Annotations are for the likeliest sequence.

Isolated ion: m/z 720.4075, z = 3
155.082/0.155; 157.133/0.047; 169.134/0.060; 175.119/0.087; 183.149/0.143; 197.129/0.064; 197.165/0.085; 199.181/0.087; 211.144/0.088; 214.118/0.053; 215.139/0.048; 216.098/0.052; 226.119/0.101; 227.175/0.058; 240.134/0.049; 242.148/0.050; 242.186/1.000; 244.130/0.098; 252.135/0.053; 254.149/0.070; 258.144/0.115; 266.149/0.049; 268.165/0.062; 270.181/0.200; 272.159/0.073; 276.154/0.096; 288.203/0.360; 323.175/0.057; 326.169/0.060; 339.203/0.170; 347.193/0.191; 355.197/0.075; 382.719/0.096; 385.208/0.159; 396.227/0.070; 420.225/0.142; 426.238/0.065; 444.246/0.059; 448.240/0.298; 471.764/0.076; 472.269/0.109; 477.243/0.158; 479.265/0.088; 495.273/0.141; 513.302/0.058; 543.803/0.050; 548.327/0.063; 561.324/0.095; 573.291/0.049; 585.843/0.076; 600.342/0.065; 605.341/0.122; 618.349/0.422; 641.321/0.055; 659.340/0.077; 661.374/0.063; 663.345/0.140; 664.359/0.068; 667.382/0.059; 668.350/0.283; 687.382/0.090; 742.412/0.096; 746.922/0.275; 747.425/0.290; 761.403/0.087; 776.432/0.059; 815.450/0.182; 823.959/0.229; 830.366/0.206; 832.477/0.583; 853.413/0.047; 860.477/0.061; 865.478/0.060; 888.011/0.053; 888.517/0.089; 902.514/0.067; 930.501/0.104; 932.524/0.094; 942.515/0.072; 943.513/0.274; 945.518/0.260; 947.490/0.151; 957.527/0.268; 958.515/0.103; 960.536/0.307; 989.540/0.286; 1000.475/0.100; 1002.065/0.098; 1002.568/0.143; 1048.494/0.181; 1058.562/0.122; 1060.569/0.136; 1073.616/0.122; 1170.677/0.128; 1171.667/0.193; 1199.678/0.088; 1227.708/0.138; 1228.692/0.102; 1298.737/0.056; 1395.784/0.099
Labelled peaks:
y2: 276.154
y3: 347.193
y4: 448.240
y5: 561.324
y6: 618.349
y8: 832.477
y9: 960.536
y10: 1073.616
y11: 1170.677
y11++: 585.843
y12: 1227.708
y13: 1298.737
y14: 1395.784
y15++: 746.922
y17++: 823.959
y18++: 888.011
y19++: 945.518
y20++: 1002.065
b2: 270.181
b3: 385.208
b4: 513.302
b6: 667.382
b7++: 382.719
b9: 932.524
b10: 989.540
b10++: 495.273
b11++: 543.803
b12: 1199.678
b12++: 600.342
y2-H2O: 258.144
y5-H2O++: 272.159
y8-NH3: 815.450
y9-NH3: 943.513
y9-H2O++: 471.764
y12-H2O++: 605.341
a2: 242.186
internal PG: 155.082
internal PL-CO: 183.149
internal IT-H2O: 197.129
internal PL: 211.144
internal IT: 215.139
internal PAG: 226.119
internal LQ: 242.148
internal DK: 244.130
internal PGP: 252.135
internal PPA: 266.149
internal GPL: 268.165
internal PLQ: 339.203
internal GPLQ: 396.227
internal PGPPA: 420.225
internal PGPPAG: 477.243
y15++ 13C: 747.425
y18++ 13C: 888.517
y20++ 13C: 1002.568
Top candidate: [Carbamidomethyl]-VLDKPGPPAGPLQITGLTAEK 0.75 or something else 0.25

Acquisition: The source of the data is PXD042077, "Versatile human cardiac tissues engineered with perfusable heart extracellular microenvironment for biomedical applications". Sample organism: Sus scrofa domesticus. Sample details: material: decellularized heart extracellular matrix hydrogel. Digest: trypsin. Setup: Q Exactive HF, HCD.